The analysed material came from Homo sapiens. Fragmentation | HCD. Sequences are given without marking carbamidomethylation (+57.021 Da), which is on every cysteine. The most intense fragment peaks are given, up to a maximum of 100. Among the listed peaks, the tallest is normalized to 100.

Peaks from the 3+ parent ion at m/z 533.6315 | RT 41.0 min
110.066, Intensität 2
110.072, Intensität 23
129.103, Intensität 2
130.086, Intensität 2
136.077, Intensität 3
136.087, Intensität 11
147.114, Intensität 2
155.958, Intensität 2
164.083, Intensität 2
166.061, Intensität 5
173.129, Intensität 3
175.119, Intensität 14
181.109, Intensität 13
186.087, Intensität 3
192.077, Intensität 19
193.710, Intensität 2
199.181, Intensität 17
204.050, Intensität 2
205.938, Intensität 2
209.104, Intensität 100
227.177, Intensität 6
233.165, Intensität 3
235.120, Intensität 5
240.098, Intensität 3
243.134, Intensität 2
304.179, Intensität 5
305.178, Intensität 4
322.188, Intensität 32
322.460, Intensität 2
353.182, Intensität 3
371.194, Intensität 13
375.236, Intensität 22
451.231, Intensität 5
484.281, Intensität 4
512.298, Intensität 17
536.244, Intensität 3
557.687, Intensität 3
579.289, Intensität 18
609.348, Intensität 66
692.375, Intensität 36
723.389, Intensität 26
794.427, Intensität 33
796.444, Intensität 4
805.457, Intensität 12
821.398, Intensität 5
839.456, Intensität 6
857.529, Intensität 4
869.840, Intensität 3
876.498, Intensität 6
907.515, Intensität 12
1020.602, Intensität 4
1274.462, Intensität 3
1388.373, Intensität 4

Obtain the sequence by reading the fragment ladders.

Converting the precursor at m/z 533.6315 (3+) to neutral mass gives 1597.873 Da.

y ladder as read from the C-terminus, with water plus a proton (19.018) as the base:
y1 175.119: +156.101 = R
y3 375.236: +200.117 = possibly L/I + S, or T + V
y4 512.298: +137.062 = H
y5 609.348: +97.050 = P
y6 723.389: +114.041 = N
y7 794.427: +71.038 = A
y8 907.515: +113.088 = L/I
y9 1020.602: +113.087 = L/I
From the last y ion to the intact peptide (MH+): 578.28 = residues left unassigned

b-ion series, N-terminus onward, starting at 1.007 (a proton):
b2 209.104: +208.097 = possibly A + H
b3 322.188: +113.084 = L/I
b4 451.231: +129.043 = E
b5 579.289: +128.058 = Q
b6 692.375: +113.086 = L/I
b7 805.457: +113.082 = L/I
b8 876.498: +71.041 = A

Combined: [208.097]LEQLLANPH[200.117]R. These steps give only the mass of each gap. Read L as L or I.

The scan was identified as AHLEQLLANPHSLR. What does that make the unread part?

- AH: calculated 208.096, observed 208.097
- SL: calculated 200.116, observed 200.117
Its calculated mass is 1597.869 Da, and the precursor gives 1597.873.

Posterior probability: 0.99
Fragment assignments:
175.12 → y1
375.24 → y3
512.30 → y4
609.35 → y5
305.18 → y5++
723.39 → y6
794.43 → y7
907.52 → y8
1020.60 → y9
209.10 → b2
322.19 → b3
451.23 → b4
579.29 → b5
692.38 → b6
805.46 → b7
876.50 → b8
304.18 → b3-H2O
181.11 → a2
186.09 → AN internal
199.18 → LL-CO internal
227.18 → LL internal
235.12 → PH internal
243.13 → LE internal
353.18 → LEQ-H2O internal
371.19 → LEQ internal
484.28 → LEQL internal
110.07 → imm H